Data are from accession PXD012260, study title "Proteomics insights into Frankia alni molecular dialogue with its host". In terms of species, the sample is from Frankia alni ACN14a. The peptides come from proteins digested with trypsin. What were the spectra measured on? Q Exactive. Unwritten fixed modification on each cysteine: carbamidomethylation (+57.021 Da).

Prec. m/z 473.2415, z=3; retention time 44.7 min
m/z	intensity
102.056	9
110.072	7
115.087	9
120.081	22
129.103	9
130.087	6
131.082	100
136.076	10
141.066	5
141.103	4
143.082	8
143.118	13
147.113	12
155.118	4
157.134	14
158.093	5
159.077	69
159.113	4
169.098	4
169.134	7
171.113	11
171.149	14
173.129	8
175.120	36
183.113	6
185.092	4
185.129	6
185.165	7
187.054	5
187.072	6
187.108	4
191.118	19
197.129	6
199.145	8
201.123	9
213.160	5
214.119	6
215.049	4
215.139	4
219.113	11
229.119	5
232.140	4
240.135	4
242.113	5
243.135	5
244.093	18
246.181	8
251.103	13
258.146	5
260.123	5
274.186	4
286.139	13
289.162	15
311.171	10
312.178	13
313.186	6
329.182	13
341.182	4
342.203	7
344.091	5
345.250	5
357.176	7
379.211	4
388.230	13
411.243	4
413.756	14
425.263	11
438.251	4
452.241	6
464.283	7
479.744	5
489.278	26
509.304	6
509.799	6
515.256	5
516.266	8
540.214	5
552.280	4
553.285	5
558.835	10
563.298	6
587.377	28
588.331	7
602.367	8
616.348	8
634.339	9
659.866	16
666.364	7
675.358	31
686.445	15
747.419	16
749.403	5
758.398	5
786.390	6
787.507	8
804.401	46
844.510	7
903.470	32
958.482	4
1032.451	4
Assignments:
y(1) +R: 175.12
y(2) +G: 232.14
y(3) +F: 379.21
y(4) +H: 516.27
y(6) +EL: 758.40
y(8) +AE: 958.48
y(8)^2: 479.74
y(9)^2 +A: 515.26
b(2) +AF: 219.11
y(1)-NH3: 158.09
a(2): 191.12
imm. E: 102.06
imm. H: 110.07
imm. F: 120.08
Putative IDs:
* AFVAAAEELHFGR	medium, 75%
* none of these	very low, 25%
Neutral mass: 1416.703 Da